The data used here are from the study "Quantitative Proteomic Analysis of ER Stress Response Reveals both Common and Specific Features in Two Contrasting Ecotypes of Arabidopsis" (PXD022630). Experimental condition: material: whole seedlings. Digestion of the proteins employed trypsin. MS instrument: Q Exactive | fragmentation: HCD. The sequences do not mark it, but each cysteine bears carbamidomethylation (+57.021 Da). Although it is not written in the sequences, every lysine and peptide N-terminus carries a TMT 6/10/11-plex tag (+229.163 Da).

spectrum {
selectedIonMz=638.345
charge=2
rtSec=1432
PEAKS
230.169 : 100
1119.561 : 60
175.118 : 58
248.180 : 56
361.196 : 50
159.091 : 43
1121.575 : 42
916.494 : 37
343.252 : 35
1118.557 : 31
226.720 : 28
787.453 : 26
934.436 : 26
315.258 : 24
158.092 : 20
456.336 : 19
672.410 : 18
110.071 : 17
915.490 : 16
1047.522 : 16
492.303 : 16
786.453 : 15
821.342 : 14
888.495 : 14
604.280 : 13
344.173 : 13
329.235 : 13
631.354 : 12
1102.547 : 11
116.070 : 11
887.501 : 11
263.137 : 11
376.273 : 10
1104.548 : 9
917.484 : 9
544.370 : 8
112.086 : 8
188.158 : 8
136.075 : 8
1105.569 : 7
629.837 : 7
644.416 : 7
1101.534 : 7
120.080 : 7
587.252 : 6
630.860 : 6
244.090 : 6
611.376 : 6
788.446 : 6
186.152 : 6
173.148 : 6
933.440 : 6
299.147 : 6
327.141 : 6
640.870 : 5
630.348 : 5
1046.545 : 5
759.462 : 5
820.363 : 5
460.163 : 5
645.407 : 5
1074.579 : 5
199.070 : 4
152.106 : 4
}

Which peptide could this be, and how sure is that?
LLSENEWR, 99%

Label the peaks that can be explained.
112.086 → immonium R-NH3
158.092 → y1-NH3+
159.091 → immonium W
175.118 → y1+
230.169 → intact tag
315.258 → a1+
343.252 → b1+
344.173 → y2-NH3+
361.196 → y2+
456.336 → b2+
460.163 → internal-SENE
587.252 → y4-NH3+
604.280 → y4+
629.837 → p-NH3++
630.348 → p-NH3++ isotope
630.860 → p-NH3++ 2nd isotope
644.416 → a4+
672.410 → b4+
786.453 → b5+
887.501 → a6+
915.490 → b6+
933.440 → y7+

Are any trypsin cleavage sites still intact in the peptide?
Zero missed sites.

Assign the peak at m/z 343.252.
Ion b1+ is the peak at m/z 343.252: the first residue (L), charge 1+.

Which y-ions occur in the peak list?
y1, y2, y4 and y7.

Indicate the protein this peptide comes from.
Cyclin-dependent kinases regulatory subunit 1 (CKS1, O23249), residues 35 to 42.